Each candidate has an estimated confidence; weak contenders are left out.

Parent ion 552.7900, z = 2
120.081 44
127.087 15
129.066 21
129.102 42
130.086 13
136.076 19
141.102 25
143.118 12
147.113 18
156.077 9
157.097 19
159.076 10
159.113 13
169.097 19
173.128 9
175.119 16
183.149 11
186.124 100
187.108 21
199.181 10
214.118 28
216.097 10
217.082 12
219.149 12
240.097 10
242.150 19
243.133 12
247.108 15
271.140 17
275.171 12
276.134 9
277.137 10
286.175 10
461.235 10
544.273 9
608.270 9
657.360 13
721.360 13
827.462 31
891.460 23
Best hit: NVGLLM(+15.99)GEAGK
Chance of being right: 99%
Not ruled out: n/a
Modified residues: oxidation on M6 | Elemental formula: C46H81N13O16S | Monoisotopic mass: 1103.5645 Da | Matched intensity: 49% | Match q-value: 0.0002 | Protein's organism: Mus musculus | Peptide ends: one end was not made by the enzyme
Marked peaks: 129.102 y1-H2O; 130.086 y1-NH3; 147.113 y1; 186.124 a2; 187.108 y2-NH3; 214.118 b2; 271.140 b3; 275.171 y3; 461.235 y5; 544.273 precursor-NH3++; 608.270 y6; 657.360 y7-CH4SO; 721.360 y7; 827.462 y9-CH4SO; 891.460 y9

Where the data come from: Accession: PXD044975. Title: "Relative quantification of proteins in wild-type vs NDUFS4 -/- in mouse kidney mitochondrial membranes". Organism: Mus musculus. Recorded for this sample: material: kidney mitochondrial membranes; genotype: wild type; health: healthy; time: age 4-5 weeks. The protease used was trypsin. Instrument: Q Exactive HF; fragmentation: HCD.